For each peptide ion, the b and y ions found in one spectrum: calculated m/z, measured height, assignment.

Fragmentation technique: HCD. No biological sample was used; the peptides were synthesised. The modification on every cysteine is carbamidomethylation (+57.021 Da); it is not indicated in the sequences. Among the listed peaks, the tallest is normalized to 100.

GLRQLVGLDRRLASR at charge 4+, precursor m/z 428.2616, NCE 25
- 171.113 [1] <b2>
- 175.119 [1] <y1>
- 228.140 [1] <b4++>
- 253.496 [100] <y6+++>
- 284.682 [1] <b5++>
- 291.839 [1] <y7+++>
- 301.690 [1] <y5++>
- 327.214 [1] <b3>
- 329.533 [1] <y8+++>
- 333.188 [1] <y3>
- 334.216 [1] <b6++>
- 348.540 [1] <y9+++>
- 362.727 [1] <b7++>
- 379.741 [1] <y6++>
- 381.563 [1] <y10+++>
- 419.258 [1] <y11+++>
- 422.258 [1] <b11+++>
- 437.254 [1] <y7++>
- 446.272 [1] <y4>
- 455.272 [1] <b4>
- 459.953 [1] <b12+++>
- 461.944 [1] <y12+++>
- 493.796 [1] <y8++>
- 512.642 [1] <b14+++>
- 513.978 [1] <y13+++>
- 522.307 [1] <y9++>
- 554.833 [1] <b10++>
- 568.357 [1] <b5>
- 571.841 [1] <y10++>
- 667.425 [1] <b6>
- 724.446 [1] <b7>
- 952.557 [5] <b9>

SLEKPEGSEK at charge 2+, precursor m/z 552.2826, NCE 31
- 147.113 [18] <y1>
- 201.123 [35] <b2>
- 330.166 [7] <b3>
- 363.187 [2] <y3>
- 387.703 [7] <y7++>
- 420.209 [14] <y4>
- 452.225 [11] <y8++>
- 508.767 [10] <y9++>
- 549.251 [4] <y5>
- 646.304 [100] <y6>
- 774.399 [27] <y7>
- 828.410 [1] <b8>
- 903.442 [43] <y8>
- 957.452 [6] <b9>

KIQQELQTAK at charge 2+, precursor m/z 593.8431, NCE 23
- 147.113 [41] <y1>
- 218.150 [18] <y2>
- 242.186 [26] <b2>
- 319.198 [26] <y3>
- 370.245 [12] <b3>
- 447.256 [11] <y4>
- 473.254 [16] <y8++>
- 529.796 [35] <y9++>
- 560.340 [20] <y5>
- 627.346 [11] <b5>
- 689.383 [21] <y6>
- 740.430 [16] <b6>
- 817.441 [42] <y7>
- 868.489 [22] <b7>
- 945.500 [100] <y8>
- 969.536 [20] <b8>
- 1040.573 [40] <b9>
- 1058.584 [80] <y9>

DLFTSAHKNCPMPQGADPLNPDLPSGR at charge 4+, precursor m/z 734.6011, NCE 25
- 175.119 [1] <y1>
- 208.616 [5] <y4++>
- 229.118 [9] <b2>
- 232.140 [1] <y2>
- 265.158 [2] <y5++>
- 319.172 [3] <y3>
- 371.198 [100] <y7++>
- 376.187 [3] <b3>
- 416.225 [59] <y4>
- 428.220 [26] <y8++>
- 477.234 [2] <b4>
- 529.309 [31] <y5>
- 533.288 [6] <y10++>
- 543.250 [1] <b14+++>
- 562.257 [1] <b15+++>
- 564.266 [1] <b5>
- 585.936 [1] <b16+++>
- 587.769 [1] <b10++>
- 590.801 [1] <y11++>
- 624.279 [6] <b17+++>
- 626.320 [1] <y12++>
- 635.304 [1] <b6>
- 636.296 [1] <b11++>
- 644.336 [13] <y6>
- 656.629 [15] <b18+++>
- 694.324 [1] <b19+++>
- 701.816 [7] <b12++>
- 718.860 [1] <y14++>
- 732.338 [1] <b20+++>
- 741.389 [86] <y7>
- 750.342 [1] <b13++>
- 767.386 [1] <y15++>
- 772.362 [1] <b7>
- 814.371 [4] <b14++>
- 855.432 [23] <y8>
- 878.401 [7] <b16++>
- 900.457 [1] <b8>
- 935.914 [73] <b17++>
- 968.516 [1] <y9>
- 984.441 [9] <b18++>
- 1040.983 [24] <b19++>
- 1065.569 [1] <y10>
- 1098.004 [21] <b20++>
- 1174.531 [1] <b10>
- 1204.044 [3] <b22++>
- 1402.624 [3] <b12>

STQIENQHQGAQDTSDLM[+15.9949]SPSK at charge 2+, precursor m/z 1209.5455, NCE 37
- 147.113 [16] <y1>
- 234.145 [46] <y2>
- 317.146 [42] <b3>
- 331.198 [100] <y3>
- 418.230 [65] <y4>
- 559.272 [13] <b5>
- 565.265 [24] <y5>
- 678.349 [14] <y6>
- 801.374 [12] <b7>
- 938.433 [16] <b8>
- 981.456 [12] <y9>
- 1136.493 [12] <b21++>

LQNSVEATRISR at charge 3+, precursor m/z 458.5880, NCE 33
- 175.119 [4] <y1>
- 242.150 [8] <b2>
- 262.151 [1] <y2>
- 266.172 [1] <y4++>
- 316.696 [1] <y5++>
- 352.214 [8] <y6++>
- 356.193 [1] <b3>
- 375.235 [1] <y3>
- 416.735 [10] <y7++>
- 466.270 [7] <y8++>
- 509.786 [19] <y9++>
- 531.336 [1] <y4>
- 566.807 [100] <y10++>
- 630.836 [25] <y11++>
- 632.384 [1] <y5>
- 703.421 [1] <y6>
- 832.464 [1] <y7>
- 931.532 [1] <y8>